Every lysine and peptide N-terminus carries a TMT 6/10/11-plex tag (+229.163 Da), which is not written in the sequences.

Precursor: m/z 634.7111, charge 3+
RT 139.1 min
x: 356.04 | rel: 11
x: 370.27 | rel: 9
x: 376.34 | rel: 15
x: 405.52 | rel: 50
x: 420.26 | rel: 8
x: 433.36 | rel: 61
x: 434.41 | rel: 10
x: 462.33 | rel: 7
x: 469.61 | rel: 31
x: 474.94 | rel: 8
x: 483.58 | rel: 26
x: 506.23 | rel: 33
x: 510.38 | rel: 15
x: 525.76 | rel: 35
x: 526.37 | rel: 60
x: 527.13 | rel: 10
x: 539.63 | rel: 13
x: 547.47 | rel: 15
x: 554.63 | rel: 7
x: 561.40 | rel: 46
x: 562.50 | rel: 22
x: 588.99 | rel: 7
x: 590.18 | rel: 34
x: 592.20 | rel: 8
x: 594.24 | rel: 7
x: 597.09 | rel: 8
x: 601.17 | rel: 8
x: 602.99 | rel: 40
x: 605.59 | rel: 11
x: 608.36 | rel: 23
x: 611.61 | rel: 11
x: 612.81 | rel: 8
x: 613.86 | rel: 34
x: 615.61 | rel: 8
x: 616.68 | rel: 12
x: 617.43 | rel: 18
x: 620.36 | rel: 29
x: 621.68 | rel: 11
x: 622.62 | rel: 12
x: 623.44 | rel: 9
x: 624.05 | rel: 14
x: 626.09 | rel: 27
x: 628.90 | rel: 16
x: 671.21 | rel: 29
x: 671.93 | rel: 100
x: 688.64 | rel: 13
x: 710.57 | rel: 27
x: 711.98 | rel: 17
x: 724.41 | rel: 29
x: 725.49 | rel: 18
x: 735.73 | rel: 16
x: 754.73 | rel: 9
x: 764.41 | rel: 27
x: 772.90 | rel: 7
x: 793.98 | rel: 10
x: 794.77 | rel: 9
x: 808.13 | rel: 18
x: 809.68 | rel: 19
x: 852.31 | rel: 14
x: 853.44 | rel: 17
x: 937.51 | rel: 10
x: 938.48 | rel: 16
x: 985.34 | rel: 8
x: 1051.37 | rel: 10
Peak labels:
376.34,y1+ +K
433.36,y2+ +G
561.40,y3+ +Q
724.41,y4+ +Y
483.58,y6++ +IQ
547.47,y7++ +Q
597.09,y8++ +V
710.57,b6+
809.68,b7+ +V
405.52,b7++
937.51,b8+ +Q
469.61,b8++
525.76,b9++ +I
590.18,b10++ +Q
735.73,b12++ +YQ
628.90,precursor-H2O+++
434.41,y2+ isotope
562.50,y3+ isotope
Top candidate: IGAPAAVQIQYQGK (very high)
Modified residues: only the fixed ones
Molecular formula: C81[13C]8H146N20[15N]2O23
Calculated monoisotopic mass: 1901.1140 Da
Precursor error: -1.3 ppm
Intensity explained: 37%
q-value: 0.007
Measured neutral mass: 1901.111 Da
Order not shown by the fragments: I1-A6

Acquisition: Digested with trypsin. MS2 spectra: CID, acquired on Orbitrap Fusion Lumos. The fragment scans are low resolution (about ±0.5 m/z).